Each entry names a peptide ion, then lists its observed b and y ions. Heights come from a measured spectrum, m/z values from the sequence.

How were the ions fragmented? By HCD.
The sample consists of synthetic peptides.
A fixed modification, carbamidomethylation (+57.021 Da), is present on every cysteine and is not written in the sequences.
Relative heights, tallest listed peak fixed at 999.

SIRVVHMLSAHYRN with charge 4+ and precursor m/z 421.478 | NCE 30
133.061 ... 644 y1
201.123 ... 196 b2
289.162 ... 136 y2
295.146 ... 299 y4++
330.664 ... 198 y5++
346.714 ... 870 b6++
357.224 ... 128 b3
374.180 ... 260 y6++
376.850 ... 188 y9+++
412.234 ... 316 b7++
430.722 ... 429 y7++
452.225 ... 922 y3
456.293 ... 494 b4
496.243 ... 362 y8++
512.292 ... 422 b9++
555.361 ... 999 b5
564.772 ... 191 y9++
589.284 ... 337 y4
616.340 ... 156 b11++
660.321 ... 151 y5
692.420 ... 188 b6
747.353 ... 560 y6

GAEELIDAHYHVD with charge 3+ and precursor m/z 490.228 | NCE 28
129.066 ... 848 b2
134.045 ... 674 y1
233.113 ... 313 y2
370.172 ... 176 y3
371.169 ... 261 y6++
428.683 ... 562 y7++
485.225 ... 999 y8++
533.235 ... 229 y4
541.767 ... 934 y9++
606.288 ... 641 y10++
670.294 ... 170 y5
670.810 ... 614 y11++
741.331 ... 176 y6
856.358 ... 596 y7
969.442 ... 364 y8

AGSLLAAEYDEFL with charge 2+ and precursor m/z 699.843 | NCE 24
132.102 ... 590 y1
216.098 ... 51 b3
279.170 ... 776 y2
329.182 ... 148 b4
442.266 ... 322 b5
513.303 ... 389 b6
523.240 ... 56 y4
584.340 ... 354 b7
686.303 ... 174 y5
713.383 ... 262 b8
815.346 ... 204 y6
876.446 ... 127 b9
886.383 ... 124 y7
957.420 ... 187 y8
991.473 ... 204 b10
1070.504 ... 56 y9
1120.516 ... 999 b11
1267.584 ... 213 b12

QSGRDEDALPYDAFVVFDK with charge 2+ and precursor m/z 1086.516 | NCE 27
147.113 ... 190 y1
262.140 ... 256 y2
409.208 ... 750 y3
508.277 ... 538 y4
544.247 ... 92 b5
607.345 ... 223 y5
674.294 ... 230 b12++
709.813 ... 628 b13++
754.413 ... 86 y6
783.347 ... 355 b14++
788.317 ... 584 b7
825.451 ... 451 y7
832.881 ... 276 b15++
859.354 ... 56 b8
882.415 ... 182 b16++
940.477 ... 57 y8
972.438 ... 999 b9
1013.463 ... 68 b18++
1069.491 ... 259 b10
1200.594 ... 612 y10
1347.581 ... 410 b12
1384.715 ... 355 y12
1418.618 ... 76 b13
1565.687 ... 136 b14
1664.755 ... 187 b15
1763.823 ... 159 b16

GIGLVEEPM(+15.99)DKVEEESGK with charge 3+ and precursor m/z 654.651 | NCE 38
147.113 ... 267 y1
171.113 ... 942 b2
204.134 ... 347 y2
228.134 ... 999 b3
291.166 ... 532 y3
341.218 ... 127 b4
420.209 ... 198 y4
453.232 ... 27 y8++
549.251 ... 196 y5
584.264 ... 94 y10++
632.790 ... 992 y11++
678.294 ... 317 y6
697.311 ... 68 y12++
761.833 ... 94 y13++
777.362 ... 307 y7
811.367 ... 98 y14++
896.419 ... 39 y16++
905.457 ... 179 y8
1020.484 ... 177 y9
1167.520 ... 34 y10
1264.573 ... 215 y11
1393.615 ... 32 y12
1522.658 ... 28 y13

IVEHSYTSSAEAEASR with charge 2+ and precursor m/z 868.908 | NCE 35
175.119 ... 182 y1
213.160 ... 223 b2
262.151 ... 51 y2
333.188 ... 254 y3
342.202 ... 44 b3
462.231 ... 54 y4
479.261 ... 202 b4
533.268 ... 263 y5
566.293 ... 180 b5
602.778 ... 12 b11++
662.310 ... 83 y6
698.310 ... 363 y13++
729.357 ... 45 b6
733.348 ... 116 y7
762.832 ... 71 y14++
812.366 ... 88 y15++
820.380 ... 210 y8
830.404 ... 18 b7
907.412 ... 421 y9
1008.459 ... 670 y10
1171.523 ... 657 y11
1204.548 ... 16 b11
1258.555 ... 999 y12
1275.585 ... 13 b12
1395.614 ... 127 y13
1404.628 ... 12 b13
1524.656 ... 93 y14

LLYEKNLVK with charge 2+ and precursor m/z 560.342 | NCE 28
147.113 ... 156 y1
227.175 ... 296 b2
246.181 ... 39 y2
359.265 ... 10 y3
390.239 ... 27 b3
437.755 ... 11 b7++
447.258 ... 537 y7++
473.308 ... 67 y4
503.800 ... 326 y8++
519.281 ... 24 b4
601.403 ... 136 y5
647.376 ... 15 b5
730.446 ... 210 y6
761.419 ... 48 b6
874.503 ... 110 b7
893.509 ... 999 y7
973.572 ... 92 b8
1006.593 ... 104 y8

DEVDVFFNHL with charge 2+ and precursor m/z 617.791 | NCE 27
132.102 ... 9 y1
245.077 ... 999 b2
269.161 ... 108 y2
339.174 ... 1 y5++
344.145 ... 158 b3
383.204 ... 104 y3
388.708 ... 14 y6++
459.172 ... 270 b4
495.756 ... 36 y8++
530.272 ... 195 y4
552.243 ... 3 b9++
558.241 ... 74 b5
677.341 ... 461 y5
705.309 ... 14 b6
776.409 ... 181 y6
852.377 ... 2 b7
891.436 ... 448 y7
990.504 ... 208 y8

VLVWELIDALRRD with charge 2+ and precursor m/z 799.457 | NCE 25
213.160 ... 102 b2
312.228 ... 107 b3
486.285 ... 123 y8++
627.350 ... 108 b5
630.368 ... 999 y5
643.846 ... 110 y10++
693.380 ... 165 y11++
732.938 ... 510 b12++
740.434 ... 227 b6
853.518 ... 97 b7
968.545 ... 416 b8

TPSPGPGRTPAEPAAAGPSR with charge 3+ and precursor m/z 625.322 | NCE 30
175.119 ... 125 y1
199.108 ... 296 b2
286.140 ... 170 b3
363.698 ... 373 y8++
416.225 ... 91 y4
474.749 ... 28 b10++
487.262 ... 117 y5
510.267 ... 34 b11++
512.265 ... 20 y11++
558.299 ... 136 y6
574.788 ... 130 b12++
594.288 ... 33 b7
629.337 ... 86 y7
658.833 ... 35 b14++
694.352 ... 42 b15++
717.876 ... 177 y15++
726.389 ... 261 y8
729.870 ... 37 b16++
746.387 ... 221 y16++
758.381 ... 53 b17++
794.913 ... 999 y17++
838.429 ... 450 y18++
1148.569 ... 61 b12

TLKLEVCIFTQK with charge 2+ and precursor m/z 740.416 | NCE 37
147.113 ... 999 y1
215.139 ... 715 b2
275.171 ... 177 y2
343.234 ... 108 b3
376.219 ... 809 y3
456.318 ... 425 b4
523.287 ... 943 y4
585.361 ... 106 b5
633.350 ... 173 y10++
636.372 ... 128 y5
796.402 ... 572 y6
844.460 ... 179 b7
895.471 ... 317 y7
1024.513 ... 564 y8
1137.597 ... 679 y9
1265.692 ... 139 y10

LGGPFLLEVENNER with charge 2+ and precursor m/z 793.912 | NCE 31
171.113 ... 114 b2
175.119 ... 211 y1
228.134 ... 107 b3
472.255 ... 277 b5
532.247 ... 113 y4
585.340 ... 264 b6
661.290 ... 300 y5
680.349 ... 151 y11++
737.370 ... 116 y13++
760.358 ... 362 y6
889.401 ... 847 y7
1002.485 ... 999 y8
1115.569 ... 307 y9

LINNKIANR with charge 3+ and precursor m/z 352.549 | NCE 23
175.119 ... 12 y1
180.603 ... 2 y3++
227.175 ... 70 b2
237.145 ... 11 y4++
289.162 ... 22 y2
292.182 ... 4 b5++
301.193 ... 19 y5++
341.218 ... 3 b3
348.724 ... 3 b6++
358.214 ... 65 y6++
360.199 ... 179 y3
415.236 ... 999 y7++
455.261 ... 9 b4
471.778 ... 671 y8++
473.283 ... 145 y4
583.356 ... 20 b5
601.378 ... 43 y5
696.440 ... 1 b6
715.421 ... 14 y6
829.464 ... 4 y7

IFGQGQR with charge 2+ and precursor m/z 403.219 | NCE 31
175.119 ... 129 y1
261.160 ... 89 b2
303.178 ... 18 y2
346.677 ... 48 y6++
360.199 ... 92 y3
488.258 ... 61 y4
545.279 ... 999 y5
692.347 ... 591 y6